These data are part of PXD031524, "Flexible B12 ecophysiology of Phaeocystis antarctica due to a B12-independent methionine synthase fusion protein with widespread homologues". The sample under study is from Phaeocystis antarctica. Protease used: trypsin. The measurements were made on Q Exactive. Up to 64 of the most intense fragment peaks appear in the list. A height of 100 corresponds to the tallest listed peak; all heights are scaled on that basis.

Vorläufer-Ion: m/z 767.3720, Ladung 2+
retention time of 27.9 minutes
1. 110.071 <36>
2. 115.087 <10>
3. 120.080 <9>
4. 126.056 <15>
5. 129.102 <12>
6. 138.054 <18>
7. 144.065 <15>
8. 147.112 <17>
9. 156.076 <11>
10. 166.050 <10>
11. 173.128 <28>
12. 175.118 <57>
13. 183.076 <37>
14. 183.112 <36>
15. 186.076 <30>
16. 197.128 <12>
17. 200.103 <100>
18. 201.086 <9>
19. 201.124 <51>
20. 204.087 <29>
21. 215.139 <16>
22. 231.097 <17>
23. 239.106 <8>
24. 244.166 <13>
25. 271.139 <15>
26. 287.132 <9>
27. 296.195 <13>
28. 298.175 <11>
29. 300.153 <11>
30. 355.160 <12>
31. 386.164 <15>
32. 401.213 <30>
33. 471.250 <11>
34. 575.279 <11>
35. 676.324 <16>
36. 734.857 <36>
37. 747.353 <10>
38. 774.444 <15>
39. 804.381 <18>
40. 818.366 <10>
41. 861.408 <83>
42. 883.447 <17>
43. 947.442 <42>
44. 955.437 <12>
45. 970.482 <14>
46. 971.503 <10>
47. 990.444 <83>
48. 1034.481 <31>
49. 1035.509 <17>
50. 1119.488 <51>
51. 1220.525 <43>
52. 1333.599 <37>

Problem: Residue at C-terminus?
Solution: It is arginine (R).

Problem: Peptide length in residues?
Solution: 15 residues.

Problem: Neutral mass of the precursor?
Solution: 1532.729 Da, from (m/z − 1.00728) × 2.

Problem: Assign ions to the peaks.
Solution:
mz,ion
173.128,a2
175.118,y1
183.112,b2-H2O
197.128,int. TL-H2O
201.124,b2
215.139,int. TL
231.097,int. TE
287.132,y2-NH3
296.195,b3-H2O
401.213,y3
575.279,y5
676.324,y6
747.353,y7
804.381,y8
861.408,y9
990.444,y10
1119.488,y11
1220.525,y12
1333.599,y13

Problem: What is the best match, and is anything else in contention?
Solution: VTLTEEGGATSSPER (high)
Probable co-eluting peptide: AQADISPEQM[Oxidation]AEVK, charge 2, m/z 766.87; its peaks: y1 147.112, b2 200.103, b3 271.139, b4 386.164, y8 947.442, y9 1034.481